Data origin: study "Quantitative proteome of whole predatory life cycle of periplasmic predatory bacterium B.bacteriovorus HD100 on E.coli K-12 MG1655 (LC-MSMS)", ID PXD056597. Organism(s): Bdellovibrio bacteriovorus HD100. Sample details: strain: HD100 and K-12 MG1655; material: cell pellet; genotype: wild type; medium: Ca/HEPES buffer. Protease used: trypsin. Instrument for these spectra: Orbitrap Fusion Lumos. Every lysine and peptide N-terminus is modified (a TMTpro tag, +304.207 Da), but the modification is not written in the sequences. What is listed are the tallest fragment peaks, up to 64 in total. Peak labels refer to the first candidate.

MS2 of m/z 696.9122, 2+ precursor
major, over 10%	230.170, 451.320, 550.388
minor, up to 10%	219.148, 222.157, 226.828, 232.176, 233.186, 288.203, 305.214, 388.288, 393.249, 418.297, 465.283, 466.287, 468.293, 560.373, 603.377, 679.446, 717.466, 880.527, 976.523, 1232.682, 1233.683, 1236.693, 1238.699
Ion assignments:
y2	288.203
b1	418.297
b3	603.377
intact tag	305.214
Peptide call: LGQLYPEIR
Confidence in the match: fairly confident, 90%
Elemental formula: C58[13C]7H106N14[15N]2O17
Theoretical neutral mass: 1391.8097 Da
Precursor mass error: +0.1 ppm
Source protein: D-amino acid dehydrogenase (dadA, Q6MQY0)
Protein positions: 126-134
Protein's organism: Bdellovibrio bacteriovorus
Measured neutral mass: 1391.810 Da
Stretches of unproven order: G2-Q3, L4-E7, I8-R9